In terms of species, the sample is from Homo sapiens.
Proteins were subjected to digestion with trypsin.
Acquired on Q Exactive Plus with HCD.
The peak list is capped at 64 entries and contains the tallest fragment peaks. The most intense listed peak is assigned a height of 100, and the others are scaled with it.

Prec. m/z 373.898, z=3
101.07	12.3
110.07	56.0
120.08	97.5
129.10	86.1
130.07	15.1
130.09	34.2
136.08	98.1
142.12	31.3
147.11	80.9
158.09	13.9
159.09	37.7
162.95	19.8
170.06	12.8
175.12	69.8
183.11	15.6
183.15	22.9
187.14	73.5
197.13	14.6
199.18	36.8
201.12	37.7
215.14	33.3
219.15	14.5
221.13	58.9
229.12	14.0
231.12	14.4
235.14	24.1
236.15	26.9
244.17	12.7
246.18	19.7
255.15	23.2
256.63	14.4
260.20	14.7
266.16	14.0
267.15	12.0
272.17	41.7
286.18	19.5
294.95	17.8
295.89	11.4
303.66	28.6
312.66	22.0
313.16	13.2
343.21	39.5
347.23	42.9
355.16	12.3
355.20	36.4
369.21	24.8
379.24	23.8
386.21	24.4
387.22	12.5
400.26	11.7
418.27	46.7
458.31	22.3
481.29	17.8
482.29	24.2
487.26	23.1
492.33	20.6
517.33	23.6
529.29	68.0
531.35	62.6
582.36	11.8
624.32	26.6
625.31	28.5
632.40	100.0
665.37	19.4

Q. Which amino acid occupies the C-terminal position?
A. Arginine, i.e. R.

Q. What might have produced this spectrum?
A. KHILVWAPR
Estimated confidence: high
Competing matches: nothing close

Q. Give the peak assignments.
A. 110.07 is imm(H), 158.09 is y1-NH3, 159.09 is imm(W), 175.12 is y1, 255.15 is y2-NH3, 256.63 is y4-NH3++, 266.16 is b2, 272.17 is y2, 343.21 is y3, 379.24 is b3, 492.33 is b4, 529.29 is y4

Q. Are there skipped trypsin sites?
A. 1 (after K1).